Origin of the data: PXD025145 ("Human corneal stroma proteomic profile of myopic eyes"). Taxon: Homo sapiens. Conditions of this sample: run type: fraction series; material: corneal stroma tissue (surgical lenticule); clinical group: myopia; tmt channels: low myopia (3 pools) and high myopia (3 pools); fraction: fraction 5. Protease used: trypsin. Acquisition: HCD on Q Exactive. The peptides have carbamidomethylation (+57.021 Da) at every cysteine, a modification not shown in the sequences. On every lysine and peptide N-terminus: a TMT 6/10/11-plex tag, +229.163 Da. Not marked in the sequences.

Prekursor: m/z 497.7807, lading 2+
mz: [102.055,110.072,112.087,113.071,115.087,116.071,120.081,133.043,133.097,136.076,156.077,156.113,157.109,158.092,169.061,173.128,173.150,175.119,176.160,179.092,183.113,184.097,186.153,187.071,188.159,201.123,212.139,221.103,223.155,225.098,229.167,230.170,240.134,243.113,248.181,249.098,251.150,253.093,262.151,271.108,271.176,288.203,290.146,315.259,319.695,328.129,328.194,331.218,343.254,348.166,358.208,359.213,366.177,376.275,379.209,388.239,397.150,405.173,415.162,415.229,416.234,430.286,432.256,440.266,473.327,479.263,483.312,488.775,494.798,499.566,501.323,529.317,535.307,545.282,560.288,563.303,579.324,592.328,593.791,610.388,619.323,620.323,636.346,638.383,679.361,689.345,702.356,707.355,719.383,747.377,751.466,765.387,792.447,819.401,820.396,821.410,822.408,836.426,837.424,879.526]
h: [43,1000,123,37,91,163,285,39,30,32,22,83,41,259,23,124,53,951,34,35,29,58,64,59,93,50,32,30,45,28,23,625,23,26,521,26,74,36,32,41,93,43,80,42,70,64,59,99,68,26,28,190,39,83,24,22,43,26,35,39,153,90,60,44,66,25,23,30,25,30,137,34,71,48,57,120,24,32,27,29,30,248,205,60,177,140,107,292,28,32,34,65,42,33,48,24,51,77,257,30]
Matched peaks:
- y(1), 175.12
- y(2), 288.20
- y(4), 432.26
- y(5), 579.32
- y(6), 636.35
- b(1), 359.21
- b(2), 416.23
- b(3), 563.30
- b(4), 620.32
- b(5), 707.36
- y(1)-H2O, 157.11
- y(1)-NH3, 158.09
- y(2)-NH3, 271.18
- y(3)-NH3, 358.21
- y(4)-NH3, 415.23
- y(6)-NH3, 619.32
- b(5)-H2O, 689.35
- a(1), 331.22
- a(2), 388.24
- a(3), 535.31
- a(4), 592.33
- a(5), 679.36
- parent-H2O(2+), 488.78
- imm(R-NH3), 112.09
- imm(F), 120.08
- tag ion, 230.17
ID: Q[Deamidated]GFGSIR
How sure: 0.99
Other candidates: none
Modifications: deamidation on Q1
Calculated mass: 993.5446 Da
Precursor mass error: +2.2 ppm
Bond coverage: 6 of 6
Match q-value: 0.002
Taxon: Homo sapiens
Order taken from the database: none